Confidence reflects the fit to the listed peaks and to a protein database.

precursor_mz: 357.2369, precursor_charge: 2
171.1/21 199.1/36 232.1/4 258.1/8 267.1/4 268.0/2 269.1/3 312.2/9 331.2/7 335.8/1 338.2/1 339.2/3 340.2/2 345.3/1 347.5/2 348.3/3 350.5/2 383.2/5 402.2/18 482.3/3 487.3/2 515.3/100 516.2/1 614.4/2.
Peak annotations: 171.1 = a2, 199.1 = b2, 232.1 = y2, 258.1 = y5++, 312.2 = b3, 331.2 = y3, 348.3 = p-H2O++, 383.2 = b4, 402.2 = y4, 482.3 = b5, 515.3 = y5, 516.2 = y5 iso1
Peptide call: VVIAVGR (confidence 99%)
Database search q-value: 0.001
From protein: FAD-dependent protein C-terminal domain-containing protein (SAMN02745229_01472, A0A1M5YGT6)

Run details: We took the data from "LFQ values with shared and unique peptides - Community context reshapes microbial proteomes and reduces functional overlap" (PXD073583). Conditions of this sample: medium: YCFA medium. Protease: trypsin. Fragmented using CID. Fragments were measured at unit resolution, so match them within 0.5 m/z.